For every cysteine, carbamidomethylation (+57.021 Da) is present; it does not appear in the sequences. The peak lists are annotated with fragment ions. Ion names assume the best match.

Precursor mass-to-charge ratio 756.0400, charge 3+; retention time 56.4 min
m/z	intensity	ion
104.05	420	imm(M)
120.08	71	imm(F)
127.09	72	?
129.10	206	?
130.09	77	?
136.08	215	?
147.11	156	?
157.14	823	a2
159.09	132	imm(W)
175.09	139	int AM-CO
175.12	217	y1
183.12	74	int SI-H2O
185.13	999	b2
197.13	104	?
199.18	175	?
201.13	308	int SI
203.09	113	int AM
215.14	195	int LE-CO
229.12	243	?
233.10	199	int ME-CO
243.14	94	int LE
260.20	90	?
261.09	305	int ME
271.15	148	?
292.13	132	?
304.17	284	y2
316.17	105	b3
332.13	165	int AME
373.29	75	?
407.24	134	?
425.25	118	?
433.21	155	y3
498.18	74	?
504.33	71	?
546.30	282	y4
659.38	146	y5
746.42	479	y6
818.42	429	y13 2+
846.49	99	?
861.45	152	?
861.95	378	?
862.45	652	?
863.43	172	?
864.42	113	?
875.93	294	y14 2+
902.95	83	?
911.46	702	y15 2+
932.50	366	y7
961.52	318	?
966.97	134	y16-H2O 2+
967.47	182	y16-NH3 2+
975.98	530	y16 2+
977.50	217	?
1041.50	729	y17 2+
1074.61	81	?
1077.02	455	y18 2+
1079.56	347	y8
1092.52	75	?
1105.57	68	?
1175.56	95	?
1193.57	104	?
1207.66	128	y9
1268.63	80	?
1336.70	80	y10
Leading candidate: IAMEADGNQEKFWSILEER (confidence 99%)
Modifications: none; Molecular formula: C99H152N26O33S; Calculated monoisotopic mass: 2265.0736 Da; Cleavages seen: 16 of 18; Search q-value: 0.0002; Measured neutral mass: 2265.098 Da

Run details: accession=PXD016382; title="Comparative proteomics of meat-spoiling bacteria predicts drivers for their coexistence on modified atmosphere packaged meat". The sample: material: bacterial cells; medium: meat simulation medium; time: exponential growth phase. Protease for the digest: trypsin. Spectra from Q Exactive HF-X, fragmentation method HCD.